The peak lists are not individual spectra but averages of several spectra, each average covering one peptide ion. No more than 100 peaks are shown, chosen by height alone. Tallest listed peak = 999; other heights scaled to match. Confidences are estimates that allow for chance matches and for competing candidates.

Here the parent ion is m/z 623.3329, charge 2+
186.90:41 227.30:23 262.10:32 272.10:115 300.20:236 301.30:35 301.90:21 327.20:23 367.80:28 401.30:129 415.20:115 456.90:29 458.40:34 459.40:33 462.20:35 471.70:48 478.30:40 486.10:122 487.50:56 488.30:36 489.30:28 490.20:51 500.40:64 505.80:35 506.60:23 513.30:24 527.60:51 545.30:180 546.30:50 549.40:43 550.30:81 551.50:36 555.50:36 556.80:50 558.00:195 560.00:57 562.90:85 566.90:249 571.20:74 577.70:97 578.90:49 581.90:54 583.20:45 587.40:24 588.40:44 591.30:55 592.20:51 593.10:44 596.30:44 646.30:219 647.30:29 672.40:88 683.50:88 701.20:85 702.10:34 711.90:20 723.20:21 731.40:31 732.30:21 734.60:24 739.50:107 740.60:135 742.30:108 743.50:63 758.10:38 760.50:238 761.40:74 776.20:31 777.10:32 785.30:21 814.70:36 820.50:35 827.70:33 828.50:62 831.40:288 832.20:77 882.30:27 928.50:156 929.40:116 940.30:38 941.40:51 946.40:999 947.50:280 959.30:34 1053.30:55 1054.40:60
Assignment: IWDANTGSLIR (confident, 99%)
Modified residues: none | Elemental formula: C55H88N16O17 | Intensity explained: 57% | Bonds covered: 7 of 10 | Order taken from the database: G7-S8, L9-R11
Peak labels:
| m/z | ion |
|---|---|
| 401.30 | y3 |
| 545.30 | y5 |
| 646.30 | y6 |
| 760.50 | y7 |
| 831.40 | y8 |
| 946.40 | y9 |
| 566.90 | y10++ |
| 300.20 | b2 |
| 415.20 | b3 |
| 486.10 | b4 |
| 701.20 | b6 |
| 742.30 | y7-H2O |
| 928.50 | y9-H2O |
| 583.20 | b5-NH3 |
| 941.40 | b9-NH3 |
| 1054.40 | b10-NH3 |
| 272.10 | a2 |
| 546.30 | y5 13C |
| 647.30 | y6 13C |
| 702.10 | b6 13C |
| 761.40 | y7 13C |
| 929.40 | y9-H2O 13C |
| 947.50 | y9 13C |

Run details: In terms of species, the sample is from Schizosaccharomyces pombe. Peptide fragmentation: CID. MS2 resolution: low (0.5 m/z tolerance).